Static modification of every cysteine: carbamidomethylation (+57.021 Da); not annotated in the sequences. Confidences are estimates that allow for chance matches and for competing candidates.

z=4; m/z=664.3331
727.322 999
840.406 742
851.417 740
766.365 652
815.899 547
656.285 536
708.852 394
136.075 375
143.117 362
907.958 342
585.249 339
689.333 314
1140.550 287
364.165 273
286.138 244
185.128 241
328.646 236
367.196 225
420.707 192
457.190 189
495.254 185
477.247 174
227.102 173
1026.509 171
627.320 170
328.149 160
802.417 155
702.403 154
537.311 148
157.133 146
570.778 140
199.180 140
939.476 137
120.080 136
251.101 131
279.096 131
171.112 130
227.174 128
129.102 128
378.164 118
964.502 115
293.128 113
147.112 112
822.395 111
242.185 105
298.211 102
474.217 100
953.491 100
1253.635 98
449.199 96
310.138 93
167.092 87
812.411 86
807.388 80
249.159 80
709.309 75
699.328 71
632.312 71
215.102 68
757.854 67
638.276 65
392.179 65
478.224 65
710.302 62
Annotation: nothing assigned
Candidate: unknown
Observed mass: 2653.303 Da

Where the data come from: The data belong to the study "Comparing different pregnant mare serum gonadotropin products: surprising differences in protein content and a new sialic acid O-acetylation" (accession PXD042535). Sample source (organism): Equus caballus. Sample details: material: pregnant mare serum gonadotropin product; product: company A. Protein cleavage by trypsin. The spectra were recorded on Q Exactive.